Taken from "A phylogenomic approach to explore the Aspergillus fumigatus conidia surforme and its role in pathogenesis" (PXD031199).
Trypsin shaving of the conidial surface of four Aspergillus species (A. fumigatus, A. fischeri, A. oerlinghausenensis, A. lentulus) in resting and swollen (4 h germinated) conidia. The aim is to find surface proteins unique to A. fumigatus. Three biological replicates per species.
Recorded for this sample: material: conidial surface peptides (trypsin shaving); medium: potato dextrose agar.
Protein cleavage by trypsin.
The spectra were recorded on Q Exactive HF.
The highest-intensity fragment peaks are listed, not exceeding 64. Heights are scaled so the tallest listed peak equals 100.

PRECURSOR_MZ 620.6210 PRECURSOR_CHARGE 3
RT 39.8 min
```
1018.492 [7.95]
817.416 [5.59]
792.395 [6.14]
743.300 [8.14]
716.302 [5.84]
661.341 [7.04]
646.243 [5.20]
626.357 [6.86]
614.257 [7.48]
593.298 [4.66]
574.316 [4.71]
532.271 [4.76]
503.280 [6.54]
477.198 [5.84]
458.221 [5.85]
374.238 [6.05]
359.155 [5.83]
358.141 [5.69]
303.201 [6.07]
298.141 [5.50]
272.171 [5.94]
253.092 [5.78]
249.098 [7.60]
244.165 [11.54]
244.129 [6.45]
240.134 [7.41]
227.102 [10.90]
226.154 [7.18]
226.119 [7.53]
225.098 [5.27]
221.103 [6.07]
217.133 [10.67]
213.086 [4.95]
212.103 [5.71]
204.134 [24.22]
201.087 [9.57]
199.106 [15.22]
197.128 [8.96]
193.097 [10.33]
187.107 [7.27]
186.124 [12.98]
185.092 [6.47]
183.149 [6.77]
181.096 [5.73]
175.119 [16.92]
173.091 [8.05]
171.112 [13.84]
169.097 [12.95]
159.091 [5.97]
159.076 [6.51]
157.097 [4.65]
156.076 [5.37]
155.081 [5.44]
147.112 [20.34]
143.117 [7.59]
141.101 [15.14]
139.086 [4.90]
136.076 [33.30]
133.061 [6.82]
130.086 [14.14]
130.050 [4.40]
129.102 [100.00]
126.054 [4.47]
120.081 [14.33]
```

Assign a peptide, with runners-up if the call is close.
VPTYDHEPEMSAEAVGK
How sure: 99%

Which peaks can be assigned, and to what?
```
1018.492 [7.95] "y10"
817.416 [5.59] "?"
792.395 [6.14] "y8"
743.300 [8.14] "internal PTYDHE"
716.302 [5.84] "?"
661.341 [7.04] "?"
646.243 [5.20] "?"
626.357 [6.86] "?"
614.257 [7.48] "internal PTYDH"
593.298 [4.66] "?"
574.316 [4.71] "y6"
532.271 [4.76] "?"
503.280 [6.54] "y5"
477.198 [5.84] "internal PTYD"
458.221 [5.85] "?"
374.238 [6.05] "y4"
359.155 [5.83] "internal SAEA"
358.141 [5.69] "internal PEM"
303.201 [6.07] "y3"
298.141 [5.50] "?"
272.171 [5.94] "?"
253.092 [5.78] "?"
249.098 [7.60] "?"
244.165 [11.54] "?"
244.129 [6.45] "?"
240.134 [7.41] "?"
227.102 [10.90] "?"
226.154 [7.18] "?"
226.119 [7.53] "?"
225.098 [5.27] "?"
221.103 [6.07] "?"
217.133 [10.67] "?"
213.086 [4.95] "?"
212.103 [5.71] "?"
204.134 [24.22] "y2"
201.087 [9.57] "?"
199.106 [15.22] "?"
197.128 [8.96] "b2"
193.097 [10.33] "?"
187.107 [7.27] "y2-NH3"
186.124 [12.98] "y2-H2O"
185.092 [6.47] "?"
183.149 [6.77] "?"
181.096 [5.73] "?"
175.119 [16.92] "?"
173.091 [8.05] "?"
171.112 [13.84] "?"
169.097 [12.95] "?"
159.091 [5.97] "?"
159.076 [6.51] "?"
157.097 [4.65] "?"
156.076 [5.37] "?"
155.081 [5.44] "?"
147.112 [20.34] "y1"
143.117 [7.59] "?"
141.101 [15.14] "?"
139.086 [4.90] "?"
136.076 [33.30] "immonium Y"
133.061 [6.82] "?"
130.086 [14.14] "y1-NH3"
130.050 [4.40] "?"
129.102 [100.00] "y1-H2O"
126.054 [4.47] "?"
120.081 [14.33] "?"
```

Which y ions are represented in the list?
y1, y2, y3, y4, y5, y6, y8 and y10.

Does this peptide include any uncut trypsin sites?
No.

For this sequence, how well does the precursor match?
Calc. m/z 620.6209, error +0.2 ppm.